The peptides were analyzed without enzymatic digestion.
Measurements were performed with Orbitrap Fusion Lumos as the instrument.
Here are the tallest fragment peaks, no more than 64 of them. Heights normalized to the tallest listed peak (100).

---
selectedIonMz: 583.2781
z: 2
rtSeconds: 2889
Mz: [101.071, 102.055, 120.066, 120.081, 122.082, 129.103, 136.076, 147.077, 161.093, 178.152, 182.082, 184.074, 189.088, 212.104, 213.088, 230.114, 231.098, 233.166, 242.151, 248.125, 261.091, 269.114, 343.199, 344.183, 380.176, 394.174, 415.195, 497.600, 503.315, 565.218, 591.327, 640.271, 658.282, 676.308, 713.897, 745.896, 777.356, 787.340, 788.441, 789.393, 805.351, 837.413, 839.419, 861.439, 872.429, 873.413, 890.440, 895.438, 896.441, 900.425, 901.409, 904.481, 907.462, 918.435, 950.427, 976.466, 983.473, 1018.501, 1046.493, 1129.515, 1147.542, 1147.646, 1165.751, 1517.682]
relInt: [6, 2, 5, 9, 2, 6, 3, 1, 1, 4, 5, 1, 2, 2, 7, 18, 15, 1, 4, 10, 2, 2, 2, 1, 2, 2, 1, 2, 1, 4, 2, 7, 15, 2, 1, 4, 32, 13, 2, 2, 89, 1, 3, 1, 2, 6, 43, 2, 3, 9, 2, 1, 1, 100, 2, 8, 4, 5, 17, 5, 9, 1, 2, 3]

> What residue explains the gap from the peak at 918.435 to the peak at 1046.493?
The difference is 128.058, which corresponds to glutamine (Q), residue mass 128.059.

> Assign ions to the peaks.
120.07  y1 +T
248.13  y2 +Q
907.46  y7
415.20  b3 +EER
658.28  b5 +EN
805.35  b6 +F
918.44  b7 +L
1046.49  b8 +Q
230.11  y2-H2O
343.20  y3-H2O
344.18  y3-NH3
890.44  y7-NH3
1018.50  y8-H2O
640.27  b5-H2O
787.34  b6-H2O
394.17  b6-H2O^2+
900.43  b7-H2O
901.41  b7-NH3
102.06  a1
231.10  a2
777.36  a6
242.15  internal LQ
101.07  immonium Q
120.08  immonium F

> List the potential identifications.
EERENFLQT
ID confidence: near certain, 99%